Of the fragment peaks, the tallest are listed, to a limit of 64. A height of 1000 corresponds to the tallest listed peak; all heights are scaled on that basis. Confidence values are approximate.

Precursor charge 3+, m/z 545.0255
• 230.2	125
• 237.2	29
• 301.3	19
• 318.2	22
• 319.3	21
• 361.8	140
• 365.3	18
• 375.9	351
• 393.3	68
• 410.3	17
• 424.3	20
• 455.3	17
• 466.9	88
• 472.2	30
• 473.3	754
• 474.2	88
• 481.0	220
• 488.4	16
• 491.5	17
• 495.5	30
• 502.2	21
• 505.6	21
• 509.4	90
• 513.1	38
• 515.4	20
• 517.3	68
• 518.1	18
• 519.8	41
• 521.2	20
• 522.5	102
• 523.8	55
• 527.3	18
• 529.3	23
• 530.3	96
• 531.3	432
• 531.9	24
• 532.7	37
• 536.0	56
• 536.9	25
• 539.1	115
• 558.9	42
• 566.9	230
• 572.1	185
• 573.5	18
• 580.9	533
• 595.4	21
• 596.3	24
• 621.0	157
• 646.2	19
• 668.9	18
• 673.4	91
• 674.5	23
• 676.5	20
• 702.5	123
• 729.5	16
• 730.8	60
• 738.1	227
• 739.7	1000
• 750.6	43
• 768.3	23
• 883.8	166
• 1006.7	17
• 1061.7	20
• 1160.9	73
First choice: (+229.16)-YK(+229.16)PLTVPK(+229.16) 0.99
Monoisotopic mass: 1632.0583 Da; Error: -2.2 ppm; Bonds covered: 6 of 7; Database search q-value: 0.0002; Measured neutral mass: 1632.055 Da; Residues the ladder does not order: P7-K8
Fragment annotation:
y_2 473.3
y_2²⁺ 237.2
y_4 673.4
y_6 883.8
b_1 393.3
b_2 750.6
b_2²⁺ 375.9
b_3²⁺ 424.3
b_4²⁺ 481.0
b_5 1061.7
b_5²⁺ 531.3
b_6 1160.9
b_6²⁺ 580.9
b_5-H2O²⁺ 522.5
b_6-H2O²⁺ or y_3 572.1
p-H2O³⁺ 539.1
y_2 iso1 474.2
y_4 iso1 674.5

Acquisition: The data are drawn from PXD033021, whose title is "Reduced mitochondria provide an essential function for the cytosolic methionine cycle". The sample originates from Paratrimastix pyriformis. Conditions of this sample: material: cells; tmt channels: differential centrifugation subcellular fractions (LOPIT). The protease used was trypsin. Mass spectrometer: Orbitrap Fusion. Fragmentation method: CID. Fragment tolerance: 0.5 m/z.